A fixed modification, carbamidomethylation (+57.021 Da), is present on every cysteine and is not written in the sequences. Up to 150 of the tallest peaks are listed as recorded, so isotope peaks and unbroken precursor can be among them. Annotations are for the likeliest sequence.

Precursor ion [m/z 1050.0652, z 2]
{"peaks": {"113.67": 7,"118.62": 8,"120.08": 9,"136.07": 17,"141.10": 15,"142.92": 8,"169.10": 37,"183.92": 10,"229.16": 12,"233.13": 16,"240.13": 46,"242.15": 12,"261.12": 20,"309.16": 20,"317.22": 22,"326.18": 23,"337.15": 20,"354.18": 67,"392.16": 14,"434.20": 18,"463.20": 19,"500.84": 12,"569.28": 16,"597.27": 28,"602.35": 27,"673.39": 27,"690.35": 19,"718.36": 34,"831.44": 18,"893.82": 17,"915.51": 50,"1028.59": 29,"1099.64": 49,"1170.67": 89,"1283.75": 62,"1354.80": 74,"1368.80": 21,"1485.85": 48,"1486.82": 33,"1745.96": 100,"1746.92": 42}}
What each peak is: 317.22 is y3 +GIK | 602.35 is y6 +GLD | 673.39 is y7 +A | 915.51 is y9 +LE | 1028.59 is y10 +I | 1099.64 is y11 +A | 1170.67 is y12 +A | 1283.75 is y13 +L | 1354.80 is y14 +A | 1485.85 is y15 +M | 1745.96 is y17 +PY | 169.10 is b2 +PA | 240.13 is b3 +A | 354.18 is b4 +N | 337.15 is b4-NH3 | 434.20 is b5-NH3 | 597.27 is b6-NH3 | 141.10 is a2 | 326.18 is a4 | 233.13 is internal PY-CO | 242.15 is internal AGL | 261.12 is internal PY | 392.16 is internal PYM | 463.20 is internal PYMA | 136.07 is imm. Y
Candidates:
  PAANPYMALAAILEAGLDGIK (secure)
Modified residues: none; Chemical formula: C95H155N23O28S; Bonds covered: 13 of 20; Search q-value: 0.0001; Observed mass: 2098.116 Da

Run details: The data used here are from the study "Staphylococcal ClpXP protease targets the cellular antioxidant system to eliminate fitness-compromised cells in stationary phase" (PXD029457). Sample species: Staphylococcus aureus. The protein sample was treated with trypsin for digestion. The peptides were measured on Orbitrap Fusion Lumos.